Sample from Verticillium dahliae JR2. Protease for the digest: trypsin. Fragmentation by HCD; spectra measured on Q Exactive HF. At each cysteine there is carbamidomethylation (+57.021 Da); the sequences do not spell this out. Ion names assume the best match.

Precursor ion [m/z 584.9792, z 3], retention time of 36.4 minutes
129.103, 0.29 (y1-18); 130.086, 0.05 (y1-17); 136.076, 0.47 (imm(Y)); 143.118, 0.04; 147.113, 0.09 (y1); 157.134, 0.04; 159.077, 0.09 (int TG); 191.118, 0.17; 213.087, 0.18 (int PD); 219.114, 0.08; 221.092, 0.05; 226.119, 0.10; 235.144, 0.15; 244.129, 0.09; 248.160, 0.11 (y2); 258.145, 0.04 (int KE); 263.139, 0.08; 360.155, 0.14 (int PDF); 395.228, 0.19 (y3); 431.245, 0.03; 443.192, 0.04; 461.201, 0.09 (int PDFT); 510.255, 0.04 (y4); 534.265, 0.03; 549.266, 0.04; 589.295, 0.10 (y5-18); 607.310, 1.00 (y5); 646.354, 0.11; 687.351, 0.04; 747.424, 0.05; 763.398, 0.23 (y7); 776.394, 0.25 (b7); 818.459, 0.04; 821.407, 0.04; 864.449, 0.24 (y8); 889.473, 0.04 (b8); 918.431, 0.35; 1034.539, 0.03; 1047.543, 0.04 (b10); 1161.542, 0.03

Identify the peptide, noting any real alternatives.
LNKEYAGITGVPDFTK
Reliability: 0.99

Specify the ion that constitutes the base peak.
m/z 607.310 is labelled y5, which refers to the last 5 residues (PDFTK), charge 1+.